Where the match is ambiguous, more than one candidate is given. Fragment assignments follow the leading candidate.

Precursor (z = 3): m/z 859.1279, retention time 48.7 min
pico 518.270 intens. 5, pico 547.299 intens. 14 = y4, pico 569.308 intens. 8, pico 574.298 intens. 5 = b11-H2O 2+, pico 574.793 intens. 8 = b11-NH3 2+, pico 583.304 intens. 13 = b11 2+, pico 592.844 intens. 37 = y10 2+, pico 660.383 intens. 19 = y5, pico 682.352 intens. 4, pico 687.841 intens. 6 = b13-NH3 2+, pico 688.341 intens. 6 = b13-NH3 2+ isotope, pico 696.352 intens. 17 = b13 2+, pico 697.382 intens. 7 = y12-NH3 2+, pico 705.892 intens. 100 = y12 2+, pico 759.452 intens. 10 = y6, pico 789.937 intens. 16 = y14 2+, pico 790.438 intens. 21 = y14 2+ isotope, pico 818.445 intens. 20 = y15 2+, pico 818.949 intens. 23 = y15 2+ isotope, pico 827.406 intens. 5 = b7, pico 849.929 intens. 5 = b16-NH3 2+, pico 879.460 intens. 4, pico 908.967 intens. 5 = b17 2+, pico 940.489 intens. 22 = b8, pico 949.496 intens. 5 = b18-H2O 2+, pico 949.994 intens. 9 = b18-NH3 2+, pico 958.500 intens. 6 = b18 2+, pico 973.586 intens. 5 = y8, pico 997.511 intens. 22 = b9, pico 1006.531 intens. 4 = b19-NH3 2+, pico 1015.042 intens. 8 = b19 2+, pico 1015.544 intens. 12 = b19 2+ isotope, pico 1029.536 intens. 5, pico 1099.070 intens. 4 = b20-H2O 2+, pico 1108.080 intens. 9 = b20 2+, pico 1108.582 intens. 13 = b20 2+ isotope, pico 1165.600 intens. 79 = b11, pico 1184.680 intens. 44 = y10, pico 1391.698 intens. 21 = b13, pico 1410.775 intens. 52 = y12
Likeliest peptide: FLHSLDNLGPAPEPNLTVLWSVR (prob. 90%)
Modifications: none
Molecular formula: C119H183N31O33
Precursor error: +0.9 ppm
Backbone bonds with an ion: 10 of 22
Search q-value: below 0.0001
Protein match: Formate acetyltransferase (pflB, Q99WZ7)
Protein positions: 352-374
Neutral mass: 2574.362 Da
Order not shown by the fragments: F1-N7, P10-A11, P12-E13, P14-N15, L16-T17, S21-R23

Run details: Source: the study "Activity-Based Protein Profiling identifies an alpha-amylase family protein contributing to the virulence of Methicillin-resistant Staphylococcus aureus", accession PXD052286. The biological material was derived from Staphylococcus aureus. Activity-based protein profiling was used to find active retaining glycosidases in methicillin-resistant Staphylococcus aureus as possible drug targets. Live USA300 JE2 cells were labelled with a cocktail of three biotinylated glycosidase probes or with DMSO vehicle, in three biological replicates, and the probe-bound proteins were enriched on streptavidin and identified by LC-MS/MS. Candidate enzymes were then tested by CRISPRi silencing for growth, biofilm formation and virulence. Recorded for this sample: strain: USA300 JE2; material: cells; medium: tryptic soy agar with 100 mM MgCl2; time: 24 h growth; extract: streptavidin enrichment of probe-labelled proteins. Protein cleavage by trypsin. Run on LTQ Orbitrap, fragmented with CID.